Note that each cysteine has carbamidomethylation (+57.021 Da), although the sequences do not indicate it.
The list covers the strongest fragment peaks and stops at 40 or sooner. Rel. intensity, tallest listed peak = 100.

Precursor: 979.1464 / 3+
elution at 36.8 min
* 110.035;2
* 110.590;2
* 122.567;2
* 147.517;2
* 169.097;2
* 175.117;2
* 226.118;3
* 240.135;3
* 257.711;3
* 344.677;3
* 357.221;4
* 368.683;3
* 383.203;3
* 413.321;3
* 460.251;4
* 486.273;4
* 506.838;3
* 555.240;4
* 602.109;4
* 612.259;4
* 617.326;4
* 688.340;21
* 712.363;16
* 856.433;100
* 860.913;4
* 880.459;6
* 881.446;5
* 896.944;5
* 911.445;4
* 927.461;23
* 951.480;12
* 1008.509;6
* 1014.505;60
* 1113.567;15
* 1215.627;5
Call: ISREPEPAAGPQAEESATVSAPAPMSPTR selected as M+1
Confidence: 0.90
Modified residues: none | Molecular formula: C123H200N36O45S | Calculated mass: 2933.4189 Da | Cleavages seen: 15 of 28 | From protein: Sodium channel modifier 1 (SCNM1, Q9BWG6) | Position in protein: 158-186
Assigned peaks:
- 169.097: int. PA
- 175.117: y1
- 226.118: int. PQ
- 240.135: int. PAA
- 344.677: y6^2+
- 357.221: b3
- 383.203: int. REP
- 460.251: y4
- 486.273: b4
- 555.240: int. PQAEE
- 617.326: b12^2+
- 688.340: y6
- 712.363: b6
- 856.433: y8
- 860.913: b17^2+
- 880.459: b8
- 911.445: b18^2+
- 927.461: y9
- 951.480: b9
- 1008.509: b10
- 1014.505: y10
- 1113.567: y11
- 1215.627: b12-H2O

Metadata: Sample: Homo sapiens. The proteins had been digested by trypsin. These are HCD spectra.